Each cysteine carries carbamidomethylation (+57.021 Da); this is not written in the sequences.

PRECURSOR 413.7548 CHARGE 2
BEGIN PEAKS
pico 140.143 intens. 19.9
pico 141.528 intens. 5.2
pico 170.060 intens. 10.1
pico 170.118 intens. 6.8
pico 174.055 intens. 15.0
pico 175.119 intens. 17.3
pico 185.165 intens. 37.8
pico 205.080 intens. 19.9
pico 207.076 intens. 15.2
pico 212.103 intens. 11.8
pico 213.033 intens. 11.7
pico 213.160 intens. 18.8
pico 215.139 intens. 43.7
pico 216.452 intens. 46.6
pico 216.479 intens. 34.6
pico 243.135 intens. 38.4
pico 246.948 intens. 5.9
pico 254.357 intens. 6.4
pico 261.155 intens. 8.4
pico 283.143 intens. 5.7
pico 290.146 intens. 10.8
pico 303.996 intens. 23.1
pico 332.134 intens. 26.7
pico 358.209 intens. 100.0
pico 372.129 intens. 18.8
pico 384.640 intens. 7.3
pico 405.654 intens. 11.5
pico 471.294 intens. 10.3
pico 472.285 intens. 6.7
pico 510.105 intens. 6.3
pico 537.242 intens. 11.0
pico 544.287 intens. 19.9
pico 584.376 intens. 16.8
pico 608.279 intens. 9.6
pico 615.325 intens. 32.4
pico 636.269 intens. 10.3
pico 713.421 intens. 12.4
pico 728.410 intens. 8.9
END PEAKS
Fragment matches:
* 215.139 = a2
* 243.135 = b2
* 261.155 = y2
* 358.209 = y3
* 471.294 = y4
* 584.376 = y5
* 713.421 = y6
Leading candidate: IEIIPNK (0.99)
Molecular formula: C38H67N9O11 | Calculated mass: 825.4960 Da | Precursor error: -1.2 ppm | Cleavages seen: 5 of 6 | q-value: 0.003

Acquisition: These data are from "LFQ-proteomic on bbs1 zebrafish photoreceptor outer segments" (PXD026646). Organism(s): Danio rerio. Sample details: material: photoreceptor outer segments (retina); genotype: wild type sibling; time: adult, 5 months; extract: sucrose gradient enriched outer segments. The digesting enzyme was trypsin. These are HCD spectra acquired on Q Exactive HF.